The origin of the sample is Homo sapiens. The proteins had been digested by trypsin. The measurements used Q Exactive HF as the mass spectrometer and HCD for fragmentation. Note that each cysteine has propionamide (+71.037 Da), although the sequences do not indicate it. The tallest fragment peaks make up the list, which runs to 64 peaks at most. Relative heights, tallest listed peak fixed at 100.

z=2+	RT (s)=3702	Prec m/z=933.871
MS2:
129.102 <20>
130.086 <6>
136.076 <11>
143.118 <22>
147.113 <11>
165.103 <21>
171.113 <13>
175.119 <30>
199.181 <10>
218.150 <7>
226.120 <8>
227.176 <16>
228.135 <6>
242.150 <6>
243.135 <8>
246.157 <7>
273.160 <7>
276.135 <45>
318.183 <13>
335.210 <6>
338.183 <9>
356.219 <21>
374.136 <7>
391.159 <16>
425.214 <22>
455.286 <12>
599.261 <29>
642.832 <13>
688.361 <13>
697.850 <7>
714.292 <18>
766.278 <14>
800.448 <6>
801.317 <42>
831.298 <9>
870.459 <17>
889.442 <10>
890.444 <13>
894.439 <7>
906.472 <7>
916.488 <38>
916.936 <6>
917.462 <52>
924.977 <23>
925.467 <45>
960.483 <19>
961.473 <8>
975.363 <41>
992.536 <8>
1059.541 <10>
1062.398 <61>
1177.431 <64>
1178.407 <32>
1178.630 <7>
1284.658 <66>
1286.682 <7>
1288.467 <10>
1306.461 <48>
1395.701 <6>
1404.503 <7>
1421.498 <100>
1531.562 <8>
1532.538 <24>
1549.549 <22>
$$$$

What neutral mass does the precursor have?
Neutral mass = 2 × (m/z − 1.00728) = 1865.727 Da.

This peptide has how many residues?
Residue count: 15.

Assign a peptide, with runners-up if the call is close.
1. GLFQDEDSCSDCSYR - high, 99%

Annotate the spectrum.
y11 (1421.498), y9 (1177.431), y8 (1062.398), y10 (1306.461), int. FQ (276.135), y6 (801.317), y7 (975.363), y1 (175.119), y4 (599.261), y12-NH3 (1532.538), y3 (425.214), y12 (1549.549), a2 (143.118), y5 (714.292), int. FQD (391.159), y12-H2O(2+) (766.278), b2 (171.113), b3 (318.183), imm. Y (136.076), y10-H2O (1288.467), y2 (338.183), y12-H2O (1531.562)

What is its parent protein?
SHC SH2 domain-binding protein 1 (SHCBP1, Q8NEM2), residues 35 to 49.

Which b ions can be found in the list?
b2 and b3.

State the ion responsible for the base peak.
The ion y11 accounts for m/z 1421.498: the last 11 residues (DEDSCSDCSYR), charge 1+.

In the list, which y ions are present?
y1, y2, y3, y4, y5, y6, y7, y8, y9, y10, y11 and y12.